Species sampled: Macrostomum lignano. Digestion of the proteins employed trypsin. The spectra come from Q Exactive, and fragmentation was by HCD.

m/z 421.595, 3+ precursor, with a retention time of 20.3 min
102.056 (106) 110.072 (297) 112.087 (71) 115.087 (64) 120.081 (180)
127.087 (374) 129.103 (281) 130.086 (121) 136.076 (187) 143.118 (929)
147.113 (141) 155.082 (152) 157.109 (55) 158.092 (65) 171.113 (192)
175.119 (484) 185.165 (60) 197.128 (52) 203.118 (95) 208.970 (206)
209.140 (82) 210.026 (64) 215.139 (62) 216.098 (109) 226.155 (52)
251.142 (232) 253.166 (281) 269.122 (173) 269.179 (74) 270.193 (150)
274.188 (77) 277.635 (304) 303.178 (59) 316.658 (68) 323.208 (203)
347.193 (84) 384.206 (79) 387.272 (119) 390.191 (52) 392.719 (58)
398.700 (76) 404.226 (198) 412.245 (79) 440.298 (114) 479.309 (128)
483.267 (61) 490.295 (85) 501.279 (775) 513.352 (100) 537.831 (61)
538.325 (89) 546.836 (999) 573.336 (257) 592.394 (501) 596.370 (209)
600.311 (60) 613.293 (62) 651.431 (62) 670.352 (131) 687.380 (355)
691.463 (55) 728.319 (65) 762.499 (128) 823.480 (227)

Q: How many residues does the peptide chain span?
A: 11 residues in total.

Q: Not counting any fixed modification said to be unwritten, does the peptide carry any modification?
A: Modifications to report: none.

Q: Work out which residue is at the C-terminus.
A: Arginine, written R.

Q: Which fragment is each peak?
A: y9++ 546.84 | a2 143.12 | y4 501.28 | y1 175.12 | y4++ 251.14 | y7 823.48 | y10++ 596.37 | internal PPK 323.21 | y3 404.23 | b2 171.11 | internal LR 270.19 | internal RPPK 479.31 | b7 762.50 | b4 440.30 | y9-NH3++ 538.33 | y8++ 490.30 | y7++ 412.25 | b5++ 269.18 | imm(R-NH3) 112.09 | y1-NH3 158.09 | y9-H2O++ 537.83 | y4-H2O 483.27 | y2 303.18 | y1-H2O 157.11 | internal PK 226.16

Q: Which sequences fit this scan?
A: AVLRPPKPTQR, probability 99%

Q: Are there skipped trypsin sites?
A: None present.

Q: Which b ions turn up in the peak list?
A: b2, b4, b5 and b7.

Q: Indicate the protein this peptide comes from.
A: Ras-related C3 botulinum toxin substrate 1 (BOX15_Mlig003766g1, A0A267DP98), residues 175 to 185 (shared; other genes: 1).